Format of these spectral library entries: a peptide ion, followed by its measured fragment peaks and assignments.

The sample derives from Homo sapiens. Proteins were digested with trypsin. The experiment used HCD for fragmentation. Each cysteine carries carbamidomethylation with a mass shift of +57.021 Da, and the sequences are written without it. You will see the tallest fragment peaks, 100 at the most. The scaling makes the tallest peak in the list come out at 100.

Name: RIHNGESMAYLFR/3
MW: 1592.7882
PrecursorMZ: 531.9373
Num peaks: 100
110.07 5 immonium H
112.09 2 immonium R-NH3
120.08 2 immonium F
136.08 13 immonium Y
143.08 3
157.11 2 y1-H2O
158.09 2 y1-NH3
175.12 12 y1
190.10 2
190.13 6
191.08 6 int. SM-CO
199.18 57
203.08 1 int. MA
204.13 7 b3^2+
207.11 2 int. AY-CO
212.64 3
218.15 2
219.08 3 int. SM
227.15 2
227.18 25
227.20 2
235.11 2 int. AY
239.09 2
242.20 2 a2
245.75 1
249.16 2 int. YL-CO
261.15 20 b4^2+
270.19 6 b2
272.11 2 int. SMA-H2O
274.10 1 int. GES
277.16 2 int. YL
288.96 1
289.66 35 b5^2+
290.12 5 int. SMA
298.21 1
299.67 3 y4^2+
301.11 2 int. NGE
305.16 6 y2-NH3
306.16 1
322.19 16 y2
331.67 6
332.17 2
340.19 22
345.67 10 b6-NH3^2+
354.18 38 b6^2+
367.21 1
371.18 1
379.26 1 a3
379.69 3
380.18 7
383.70 6
388.14 1
388.69 36 b7-H2O^2+
389.24 2 b3-H2O
389.69 8
397.70 54 b7^2+
403.20 5
407.25 24 b3
416.22 2
418.25 2 y3-NH3
423.69 1
423.76 7
424.27 3
435.27 24 y3
440.71 2
449.22 6
454.21 8 b8-H2O^2+
462.28 2
463.22 10 b8^2+
489.73 2 b9-H2O^2+
490.23 2 b9-NH3^2+
498.74 9 b9^2+
520.26 3
521.30 2 b4
525.93 6 p-H2O^3+
549.31 11
578.32 8 b5
581.32 2
598.34 61 y4
620.34 100
669.37 85 y5
669.49 2
679.36 6 a6
690.33 2 b6-NH3
707.36 16 b6
733.43 22
759.35 5
766.40 2 a7
776.38 19 b7-H2O
778.37 2
794.39 18 b7
800.41 23 y6
887.45 41 y7
898.45 3
925.43 7 b8
996.47 7 b9
1016.49 6 y8
1017.48 3
1073.51 6 y9
1608.32 2
Confidence in the match: 99%

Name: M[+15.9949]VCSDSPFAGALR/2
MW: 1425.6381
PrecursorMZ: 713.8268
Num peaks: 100
101.07 21
102.06 23
110.07 19
115.09 5
117.10 10
120.08 38 immonium F
126.06 5
129.07 11
129.10 80
130.06 6
130.09 29
131.08 4
133.04 13 immonium C(cam)
136.08 25
141.10 5
143.12 5
147.11 41
155.08 13
155.12 25
169.08 5
169.10 12
171.11 4
173.09 5
173.13 7
175.12 44 y1
180.10 5
183.11 11 b2-CH4SO
183.15 13
185.13 4
185.16 12
186.09 6
187.14 4
197.13 7
199.11 4
199.18 39
200.14 6
201.12 12
210.03 4
211.11 5
212.10 4
213.09 13
213.16 21
215.14 8
216.10 6
217.08 12
219.12 100 a2
227.10 7
227.18 24
228.13 14
229.12 7
234.14 5
240.10 4
240.13 14
242.15 5 int. GAL
243.13 12
244.17 7
245.08 5
247.11 36 b2
258.14 4
260.20 16
261.13 4
283.14 4
288.20 13 y2
342.20 30
343.14 7 b3-CH4SO
388.22 7
407.14 16 b3
416.26 16 y4
425.18 7
455.29 23
469.30 5
482.22 14
482.28 5
483.56 4
487.30 4 y5
502.32 6
516.23 4
551.75 5
571.86 5
572.36 5
621.31 5
633.27 5
634.37 4 y6
702.36 5
705.84 4
731.42 41 y7
741.35 5
818.45 37 y8
871.48 12
933.48 21 y9
968.48 7
978.45 4
1020.50 27
1072.48 4
1098.59 6
1180.53 49 y11
1181.56 21
1202.53 5
1287.62 5
1288.63 5
Confidence in the match: 99%